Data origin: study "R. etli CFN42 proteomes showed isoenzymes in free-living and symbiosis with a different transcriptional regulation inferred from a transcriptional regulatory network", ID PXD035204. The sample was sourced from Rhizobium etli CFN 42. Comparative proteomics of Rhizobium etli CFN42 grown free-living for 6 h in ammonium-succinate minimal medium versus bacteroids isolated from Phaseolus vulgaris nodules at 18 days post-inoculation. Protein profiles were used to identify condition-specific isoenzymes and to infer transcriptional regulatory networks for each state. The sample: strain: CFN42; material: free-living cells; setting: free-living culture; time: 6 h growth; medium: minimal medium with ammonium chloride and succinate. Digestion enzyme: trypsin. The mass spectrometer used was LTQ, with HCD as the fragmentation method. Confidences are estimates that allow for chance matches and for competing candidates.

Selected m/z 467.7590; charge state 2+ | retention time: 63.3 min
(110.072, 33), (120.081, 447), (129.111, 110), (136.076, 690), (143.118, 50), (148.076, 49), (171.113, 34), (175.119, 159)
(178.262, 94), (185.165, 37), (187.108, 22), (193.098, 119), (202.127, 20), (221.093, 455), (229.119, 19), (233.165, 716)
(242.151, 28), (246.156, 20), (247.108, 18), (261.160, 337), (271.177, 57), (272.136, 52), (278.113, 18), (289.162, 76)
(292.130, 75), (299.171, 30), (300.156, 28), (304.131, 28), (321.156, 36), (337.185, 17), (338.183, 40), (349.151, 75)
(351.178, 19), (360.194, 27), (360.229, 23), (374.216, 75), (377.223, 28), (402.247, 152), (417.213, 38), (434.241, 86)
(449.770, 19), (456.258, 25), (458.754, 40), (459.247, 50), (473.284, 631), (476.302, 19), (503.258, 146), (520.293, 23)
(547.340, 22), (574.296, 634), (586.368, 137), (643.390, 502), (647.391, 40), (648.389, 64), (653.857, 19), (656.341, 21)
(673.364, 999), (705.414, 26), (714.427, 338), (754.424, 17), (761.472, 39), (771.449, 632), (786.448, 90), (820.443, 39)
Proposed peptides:
1. YGAGIAINR | almost certain
Theoretical neutral mass: 933.5032 Da; Error: +0.2 ppm; Explained intensity: 49%; Protein match: Protein HflK (hflK, Q2K6H0); Protein positions: 219-227; Protein's organism: Rhizobium etli; Residues whose order the peaks leave open: none
Matched peaks:
m/z 136.076: Y immonium
m/z 143.118: internal GI-CO
m/z 171.113: internal GI
m/z 175.119: y1+
m/z 193.098: a2+
m/z 221.093: b2+
m/z 242.151: internal AGI
m/z 272.136: y2-NH3+
m/z 289.162: y2+
m/z 292.130: b3+
m/z 299.171: internal AIN
m/z 321.156: a4+
m/z 349.151: b4+
m/z 402.247: y3+
m/z 456.258: y4-NH3+
m/z 458.754: precursor-H2O++
m/z 459.247: precursor-NH3++
m/z 473.284: y4+
m/z 586.368: y5+
m/z 643.390: y6+
m/z 714.427: y7+
m/z 754.424: y8-NH3+
m/z 771.449: y8+
Probably mixed in: FLVAEQAR, charge 2, m/z 467.26; its peaks: y2+ 246.156, b2+ 261.160, b3+ 360.229, y3+ 374.216, y4+ 503.258, y5+ 574.296, y6+ 673.364, y7+ 786.448